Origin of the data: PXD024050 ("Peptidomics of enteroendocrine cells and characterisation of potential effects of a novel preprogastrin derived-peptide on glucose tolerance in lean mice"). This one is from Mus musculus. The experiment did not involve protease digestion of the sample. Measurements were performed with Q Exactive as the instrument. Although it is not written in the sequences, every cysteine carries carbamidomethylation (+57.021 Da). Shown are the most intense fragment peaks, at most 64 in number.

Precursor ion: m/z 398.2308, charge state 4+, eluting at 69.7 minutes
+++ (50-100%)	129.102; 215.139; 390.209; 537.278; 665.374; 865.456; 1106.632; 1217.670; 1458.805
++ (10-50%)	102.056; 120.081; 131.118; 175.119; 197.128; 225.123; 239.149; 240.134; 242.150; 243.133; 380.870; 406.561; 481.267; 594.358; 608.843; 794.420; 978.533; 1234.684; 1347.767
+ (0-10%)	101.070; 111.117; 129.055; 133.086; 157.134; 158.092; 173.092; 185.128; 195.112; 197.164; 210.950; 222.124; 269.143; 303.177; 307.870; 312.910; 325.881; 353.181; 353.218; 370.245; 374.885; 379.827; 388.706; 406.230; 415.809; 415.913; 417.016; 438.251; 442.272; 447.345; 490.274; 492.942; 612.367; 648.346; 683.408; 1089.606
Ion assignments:
m/z 175.119: y1
m/z 303.177: y2
m/z 390.209: y3
m/z 537.278: y4
m/z 269.143: y4^2+
m/z 665.374: y5
m/z 794.420: y6
m/z 865.456: y7
m/z 978.533: y8
m/z 1106.632: y9
m/z 1234.684: y10
m/z 1347.767: y11
m/z 492.942: y12^3+
m/z 243.133: b2
m/z 612.367: b5
m/z 158.092: y1-17
m/z 648.346: y5-17
m/z 388.706: y6-18^2+
m/z 1089.606: y9-17
m/z 1217.670: y10-17
m/z 608.843: y10-18^2+
m/z 1458.805: y12-18
m/z 225.123: b2-18
m/z 594.358: b5-18
m/z 215.139: a2
m/z 157.134: IA-28 internal
m/z 185.128: IA internal
m/z 242.150: LQ internal
m/z 370.245: LQK internal
m/z 101.070: imm(Q)
m/z 102.056: imm(E)
m/z 120.081: imm(F)
Match: LELQKIAEKFSQR (0.99)
Modifications: none; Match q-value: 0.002; Protein's organism: Mus musculus